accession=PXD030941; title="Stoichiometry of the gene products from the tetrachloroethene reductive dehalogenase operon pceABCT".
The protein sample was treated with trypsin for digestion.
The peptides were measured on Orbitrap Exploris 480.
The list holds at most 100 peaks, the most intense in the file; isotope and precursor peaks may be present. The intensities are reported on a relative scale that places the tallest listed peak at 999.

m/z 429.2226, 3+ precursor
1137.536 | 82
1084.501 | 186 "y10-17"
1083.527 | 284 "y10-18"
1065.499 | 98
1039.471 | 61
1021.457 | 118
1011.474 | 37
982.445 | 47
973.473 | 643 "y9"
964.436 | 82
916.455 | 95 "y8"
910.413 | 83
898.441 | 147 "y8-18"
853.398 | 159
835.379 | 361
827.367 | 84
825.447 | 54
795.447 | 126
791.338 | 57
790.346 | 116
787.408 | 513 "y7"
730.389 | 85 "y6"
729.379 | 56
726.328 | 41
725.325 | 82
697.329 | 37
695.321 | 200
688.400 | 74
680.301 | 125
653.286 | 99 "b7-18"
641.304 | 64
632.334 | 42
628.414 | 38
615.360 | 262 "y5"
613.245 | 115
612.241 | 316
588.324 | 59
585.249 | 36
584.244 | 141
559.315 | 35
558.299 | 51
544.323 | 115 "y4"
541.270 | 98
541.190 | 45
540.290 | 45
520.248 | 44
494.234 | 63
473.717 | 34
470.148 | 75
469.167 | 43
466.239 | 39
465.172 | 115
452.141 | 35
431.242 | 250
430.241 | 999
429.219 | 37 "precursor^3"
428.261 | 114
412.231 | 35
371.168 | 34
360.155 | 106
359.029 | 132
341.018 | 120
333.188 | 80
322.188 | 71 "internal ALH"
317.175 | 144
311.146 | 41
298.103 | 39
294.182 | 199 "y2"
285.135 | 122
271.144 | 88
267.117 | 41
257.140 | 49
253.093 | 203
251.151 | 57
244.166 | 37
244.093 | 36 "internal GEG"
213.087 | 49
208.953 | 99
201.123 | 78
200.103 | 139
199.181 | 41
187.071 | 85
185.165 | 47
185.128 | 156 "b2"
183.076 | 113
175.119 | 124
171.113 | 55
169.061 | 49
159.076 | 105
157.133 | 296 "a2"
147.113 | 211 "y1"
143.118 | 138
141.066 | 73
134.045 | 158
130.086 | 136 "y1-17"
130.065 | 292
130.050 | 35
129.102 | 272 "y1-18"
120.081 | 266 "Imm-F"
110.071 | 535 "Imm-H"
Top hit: IAQGEGDALHFK (99%)
Modifications: none
Molecular formula: C57H88N16O18
Error: -0.2 ppm
Cleavages seen: 9 of 11
Probably mixed in: DHPDFIQPASR, charge 3, m/z 428.21; its peaks: y1 175.119, b2 253.093, y3 333.188, y4 430.241, b4 465.172, y5 558.299, b5 612.241, b6 725.325